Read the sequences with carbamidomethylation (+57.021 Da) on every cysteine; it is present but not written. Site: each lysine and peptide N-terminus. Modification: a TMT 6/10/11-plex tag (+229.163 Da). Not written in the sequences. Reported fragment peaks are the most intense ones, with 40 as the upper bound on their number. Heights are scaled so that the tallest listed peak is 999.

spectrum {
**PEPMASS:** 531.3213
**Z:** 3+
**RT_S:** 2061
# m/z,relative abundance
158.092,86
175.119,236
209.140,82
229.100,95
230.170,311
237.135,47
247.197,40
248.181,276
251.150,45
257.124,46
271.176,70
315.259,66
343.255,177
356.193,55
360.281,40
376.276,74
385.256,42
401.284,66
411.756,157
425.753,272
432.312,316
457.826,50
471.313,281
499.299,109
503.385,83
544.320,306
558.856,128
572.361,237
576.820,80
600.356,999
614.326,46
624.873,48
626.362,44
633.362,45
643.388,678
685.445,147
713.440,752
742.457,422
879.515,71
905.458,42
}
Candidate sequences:
#1 LQELHVVGAQLR	0.99
Modified residues: only the fixed ones
Chemical formula: C68[13C]4H123N20[15N]O19
Calculated monoisotopic mass: 1590.9409 Da
Share of listed intensity explained: 76%
Backbone bonds with an ion: 8 of 11
Protein: Leucine rich repeat and Ig domain containing 2 (Lingo2, M0R752)
Protein positions: 299-310
Organism: Rattus norvegicus
Matched peaks: y1-NH3+ 158.092, y1+ 175.119, internal HV-CO 209.140, whole tag 230.170, internal HV 237.135, internal LH 251.150, internal GAQ 257.124, y2-NH3+ 271.176, a1+ 315.259, b1+ 343.255, internal VGAQ 356.193, b5++ 425.753, b2+ 471.313, y5+ 544.320, a3+ 572.361, b3+ 600.356, y6-NH3+ 626.362, y6+ 643.388, a4+ 685.445, b4+ 713.440, y7+ 742.457, y8+ 879.515

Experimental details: Organism: Rattus norvegicus. Conditions of this sample: material: whole brain. Enzyme: trypsin. Fragmentation by HCD; spectra measured on Orbitrap Fusion.